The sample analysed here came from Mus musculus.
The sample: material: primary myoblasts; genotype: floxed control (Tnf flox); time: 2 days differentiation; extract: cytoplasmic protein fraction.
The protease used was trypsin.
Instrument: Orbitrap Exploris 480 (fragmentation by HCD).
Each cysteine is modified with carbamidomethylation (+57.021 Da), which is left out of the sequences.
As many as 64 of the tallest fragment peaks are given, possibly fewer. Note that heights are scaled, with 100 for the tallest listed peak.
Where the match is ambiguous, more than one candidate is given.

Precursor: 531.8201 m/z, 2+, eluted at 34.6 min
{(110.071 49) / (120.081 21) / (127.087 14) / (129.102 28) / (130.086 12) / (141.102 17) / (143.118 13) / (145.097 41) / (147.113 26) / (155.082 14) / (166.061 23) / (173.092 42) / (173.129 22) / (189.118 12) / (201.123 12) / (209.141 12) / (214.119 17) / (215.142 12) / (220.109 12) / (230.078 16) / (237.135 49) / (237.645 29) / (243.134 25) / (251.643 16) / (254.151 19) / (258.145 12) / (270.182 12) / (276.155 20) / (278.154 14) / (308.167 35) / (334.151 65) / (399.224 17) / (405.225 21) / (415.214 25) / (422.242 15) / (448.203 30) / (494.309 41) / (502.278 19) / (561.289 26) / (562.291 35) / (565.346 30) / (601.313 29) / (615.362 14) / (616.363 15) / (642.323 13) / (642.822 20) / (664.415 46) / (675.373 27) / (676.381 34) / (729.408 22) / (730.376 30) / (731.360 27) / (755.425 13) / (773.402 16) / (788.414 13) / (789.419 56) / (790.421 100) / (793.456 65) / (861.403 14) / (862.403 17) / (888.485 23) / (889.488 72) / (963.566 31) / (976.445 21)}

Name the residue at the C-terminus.
Lysine, symbol K.

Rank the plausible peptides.
VGIEVAPHLK
Posterior probability: 0.99

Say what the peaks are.
y7	793.456
Imm-H	110.071
y6	664.415
y4	494.309
y9	963.566
y5	565.346
a2	129.102
y1	147.113
b4	399.224
y1-NH3	130.086
b3	270.182
Probable second peptide in the scan: VHAPPINMESVHMK, charge 3, m/z 530.60; its peaks: b2 237.135, y2 278.154, b4 405.225, y3 415.214, b5 502.278, y5 601.313, b6 615.362, b7 729.408